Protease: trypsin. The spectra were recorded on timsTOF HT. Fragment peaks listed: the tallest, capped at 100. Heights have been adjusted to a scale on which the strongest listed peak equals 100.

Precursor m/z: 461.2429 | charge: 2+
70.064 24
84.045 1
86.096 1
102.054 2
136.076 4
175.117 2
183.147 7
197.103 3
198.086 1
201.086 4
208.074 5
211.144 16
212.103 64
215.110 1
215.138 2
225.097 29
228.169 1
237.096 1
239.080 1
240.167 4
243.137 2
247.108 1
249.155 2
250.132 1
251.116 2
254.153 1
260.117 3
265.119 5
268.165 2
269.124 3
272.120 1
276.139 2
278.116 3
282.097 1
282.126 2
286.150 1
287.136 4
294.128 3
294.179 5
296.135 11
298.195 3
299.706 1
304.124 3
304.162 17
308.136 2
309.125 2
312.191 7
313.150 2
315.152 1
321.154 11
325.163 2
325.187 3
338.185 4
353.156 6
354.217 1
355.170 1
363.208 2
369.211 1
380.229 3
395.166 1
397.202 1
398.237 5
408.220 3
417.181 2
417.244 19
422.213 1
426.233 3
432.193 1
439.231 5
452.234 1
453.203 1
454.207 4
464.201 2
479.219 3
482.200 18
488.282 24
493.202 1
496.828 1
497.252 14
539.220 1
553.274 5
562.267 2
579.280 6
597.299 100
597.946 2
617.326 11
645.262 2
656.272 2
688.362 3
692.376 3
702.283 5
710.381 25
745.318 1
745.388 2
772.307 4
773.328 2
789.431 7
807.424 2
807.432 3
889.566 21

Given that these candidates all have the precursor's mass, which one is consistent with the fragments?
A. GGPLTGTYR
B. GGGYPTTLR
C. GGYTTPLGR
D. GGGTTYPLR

Answer: A, GGPLTGTYR.

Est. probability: 99%
Fragment matches: {"immonium P": 70.064, "immonium L/I": 86.096, "immonium Y": 136.076, "y1": 175.117, "PL-CO internal": 183.147, "PL internal": 211.144, "b3": 212.103, "LT internal": 215.138, "TY-H2O internal": 247.108, "TY internal": 265.119, "GPL internal": 268.165, "PLT-H2O internal": 294.179, "PLT internal": 312.191, "y2-NH3": 321.154, "b4": 325.187, "y2": 338.185, "GPLT internal": 369.211, "a5": 398.237, "b5-H2O": 408.220, "b5": 426.233, "y3": 439.231, "parent-H2O^2": 452.234, "y4-NH3": 479.219, "y5-H2O": 579.280, "y5": 597.299, "y6-H2O": 692.376, "y6": 710.381, "y7-H2O": 789.431, "y7": 807.432}